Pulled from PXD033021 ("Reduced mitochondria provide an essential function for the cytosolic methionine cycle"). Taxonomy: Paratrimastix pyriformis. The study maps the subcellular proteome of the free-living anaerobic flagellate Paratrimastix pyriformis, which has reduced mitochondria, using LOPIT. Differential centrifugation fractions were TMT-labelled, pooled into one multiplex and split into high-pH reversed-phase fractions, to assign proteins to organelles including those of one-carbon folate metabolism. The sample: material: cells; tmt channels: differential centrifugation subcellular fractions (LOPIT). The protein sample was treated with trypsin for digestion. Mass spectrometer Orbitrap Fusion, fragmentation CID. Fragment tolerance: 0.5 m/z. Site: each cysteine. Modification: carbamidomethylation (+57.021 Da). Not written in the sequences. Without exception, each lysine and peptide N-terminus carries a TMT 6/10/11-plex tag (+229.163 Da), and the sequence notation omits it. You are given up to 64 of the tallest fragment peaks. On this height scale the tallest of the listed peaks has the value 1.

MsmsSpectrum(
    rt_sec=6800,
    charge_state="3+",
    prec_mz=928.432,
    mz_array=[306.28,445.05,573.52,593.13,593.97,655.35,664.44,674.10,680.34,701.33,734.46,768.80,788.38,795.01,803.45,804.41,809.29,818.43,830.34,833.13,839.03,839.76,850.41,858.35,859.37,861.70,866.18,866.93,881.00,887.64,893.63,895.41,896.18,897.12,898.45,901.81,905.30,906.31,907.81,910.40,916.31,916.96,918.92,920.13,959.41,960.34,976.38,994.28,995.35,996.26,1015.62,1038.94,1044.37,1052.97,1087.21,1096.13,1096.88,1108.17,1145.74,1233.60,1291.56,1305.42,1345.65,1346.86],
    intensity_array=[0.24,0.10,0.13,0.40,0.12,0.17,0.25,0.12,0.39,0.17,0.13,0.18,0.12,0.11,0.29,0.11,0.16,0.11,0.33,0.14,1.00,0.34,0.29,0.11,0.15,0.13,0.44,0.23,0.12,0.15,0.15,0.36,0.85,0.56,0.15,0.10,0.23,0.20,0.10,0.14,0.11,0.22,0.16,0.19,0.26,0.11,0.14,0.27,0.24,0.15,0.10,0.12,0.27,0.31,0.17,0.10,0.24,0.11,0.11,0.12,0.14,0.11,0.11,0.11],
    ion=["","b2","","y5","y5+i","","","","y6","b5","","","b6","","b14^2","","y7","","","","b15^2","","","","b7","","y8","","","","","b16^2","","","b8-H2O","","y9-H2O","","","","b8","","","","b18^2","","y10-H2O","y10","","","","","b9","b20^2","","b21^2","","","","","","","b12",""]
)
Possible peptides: {"SQGQASAGQTSLMEALAGGESGDDMR": 0.99}
Mods: only the fixed ones
Calculated monoisotopic mass: 2782.2701 Da
Matched intensity: 42%
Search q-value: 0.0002